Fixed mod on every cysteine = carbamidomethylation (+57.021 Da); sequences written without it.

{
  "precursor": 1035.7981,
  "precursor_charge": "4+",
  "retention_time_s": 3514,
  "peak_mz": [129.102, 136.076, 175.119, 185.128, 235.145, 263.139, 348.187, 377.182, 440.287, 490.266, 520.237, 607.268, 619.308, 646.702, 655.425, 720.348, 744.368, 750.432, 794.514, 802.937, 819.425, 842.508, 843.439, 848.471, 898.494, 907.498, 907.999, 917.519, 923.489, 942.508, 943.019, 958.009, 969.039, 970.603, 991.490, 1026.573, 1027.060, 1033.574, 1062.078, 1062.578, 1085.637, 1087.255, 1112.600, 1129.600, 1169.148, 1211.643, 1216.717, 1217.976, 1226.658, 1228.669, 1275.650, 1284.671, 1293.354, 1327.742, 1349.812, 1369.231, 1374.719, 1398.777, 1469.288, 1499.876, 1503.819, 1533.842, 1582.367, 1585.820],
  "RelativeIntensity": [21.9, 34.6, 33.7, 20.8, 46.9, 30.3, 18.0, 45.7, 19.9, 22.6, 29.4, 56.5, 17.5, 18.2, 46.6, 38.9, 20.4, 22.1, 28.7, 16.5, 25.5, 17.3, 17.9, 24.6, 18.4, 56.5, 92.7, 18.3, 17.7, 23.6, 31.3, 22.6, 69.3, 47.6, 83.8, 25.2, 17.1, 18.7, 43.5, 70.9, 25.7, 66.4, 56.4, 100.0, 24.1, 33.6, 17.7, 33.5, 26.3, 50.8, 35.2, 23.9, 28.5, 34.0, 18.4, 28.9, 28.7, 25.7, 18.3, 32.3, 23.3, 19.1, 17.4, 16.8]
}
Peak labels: imm(Y) = 136.076, y1 = 175.119, a2 = 235.145, b2 = 263.139, b3 = 377.182, b4 = 490.266, int. YNIE = 520.237, b5 = 619.308, y7 = 842.508, y16²⁺ = 969.039, y8 = 970.603, y17²⁺ = 1033.574, y18²⁺ = 1062.078, y18²⁺+i = 1062.578, y9 = 1085.637, y29³⁺ = 1087.255, y19²⁺ = 1112.600, y20²⁺ = 1169.148, y21²⁺ = 1226.658, y22-NH3²⁺ = 1275.650, y24²⁺ = 1369.231, y26²⁺ = 1469.288
Proposed sequence: VYNIEFNPPKTVGIDDLTGEPLIQREDDKPETVIKR with an M+1 precursor
Match confidence: strong
Monoisotopic mass: 4138.1586 Da; Backbone bonds with an ion: 17 of 35; Taxon: Homo sapiens; Precursor neutral mass: 4139.163 Da (M+1 peak); Residues the ladder does not order: V1-Y2, F6-N7, P8-K10, T11-V12, G13-D15, P21-D27, P30-K35

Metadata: The origin of the sample is Homo sapiens. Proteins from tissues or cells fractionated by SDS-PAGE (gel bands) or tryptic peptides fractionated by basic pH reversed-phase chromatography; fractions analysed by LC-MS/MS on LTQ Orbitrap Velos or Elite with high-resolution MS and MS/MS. Conditions of this sample: clinical group: histologically normal; time: fetal; material: ovary; extract: basic reversed-phase peptide fractionation; method: basic reversed-phase fractionation, LTQ Orbitrap Elite; fraction: 18. Proteolysis: trypsin. Spectra were acquired by HCD fragmentation.